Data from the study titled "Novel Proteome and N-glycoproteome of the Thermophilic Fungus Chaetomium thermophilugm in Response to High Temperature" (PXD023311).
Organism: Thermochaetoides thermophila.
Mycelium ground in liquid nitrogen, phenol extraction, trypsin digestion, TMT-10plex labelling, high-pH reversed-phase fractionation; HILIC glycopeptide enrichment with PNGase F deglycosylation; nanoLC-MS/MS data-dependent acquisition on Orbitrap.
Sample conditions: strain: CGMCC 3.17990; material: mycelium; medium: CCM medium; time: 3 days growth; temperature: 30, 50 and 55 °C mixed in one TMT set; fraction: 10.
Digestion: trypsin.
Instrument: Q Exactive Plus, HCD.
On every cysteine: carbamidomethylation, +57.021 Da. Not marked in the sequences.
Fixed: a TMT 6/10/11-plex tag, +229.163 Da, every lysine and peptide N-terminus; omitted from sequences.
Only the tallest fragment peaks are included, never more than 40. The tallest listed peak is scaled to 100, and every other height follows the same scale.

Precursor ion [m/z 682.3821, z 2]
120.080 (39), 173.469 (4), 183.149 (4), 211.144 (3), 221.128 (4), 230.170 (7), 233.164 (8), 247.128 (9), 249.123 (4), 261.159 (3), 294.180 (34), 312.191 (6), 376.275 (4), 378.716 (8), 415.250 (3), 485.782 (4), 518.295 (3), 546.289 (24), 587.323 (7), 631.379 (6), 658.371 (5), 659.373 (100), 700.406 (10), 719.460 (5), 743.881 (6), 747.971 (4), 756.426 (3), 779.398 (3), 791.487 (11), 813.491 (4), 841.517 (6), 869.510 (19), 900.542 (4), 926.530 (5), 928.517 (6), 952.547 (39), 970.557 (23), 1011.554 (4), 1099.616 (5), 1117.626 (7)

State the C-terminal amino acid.
Aspartate, i.e. D.

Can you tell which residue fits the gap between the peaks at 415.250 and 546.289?
The gap amounts to 131.039; the matching residue is methionine (M) at residue mass 131.040.

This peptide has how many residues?
10 amino acid residues.

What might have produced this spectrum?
{"QGMLPLTFID": "fairly confident, 90%"}

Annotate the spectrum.
120.080 [immonium F]; 183.149 [int. LP-CO]; 211.144 [int. LP]; 221.128 [int. TF-CO]; 230.170 [whole tag]; 233.164 [int. FI-CO]; 247.128 [y2]; 249.123 [int. TF]; 261.159 [int. FI]; 294.180 [int. PLT-H2O]; 312.191 [int. PLT]; 415.250 [b2]; 518.295 [a3]; 546.289 [b3]; 631.379 [a4]; 659.373 [b4]; 756.426 [b5]; 841.517 [a6]; 869.510 [b6]; 952.547 [b7-H2O]; 970.557 [b7]; 1099.616 [b8-H2O]; 1117.626 [b8]

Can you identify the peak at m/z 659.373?
m/z 659.373 is b4: the first 4 residues (QGML), charge 1+.

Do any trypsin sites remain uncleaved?
Count: 0.

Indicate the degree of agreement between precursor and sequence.
The error is +5.6 ppm relative to the theoretical m/z of 682.3783.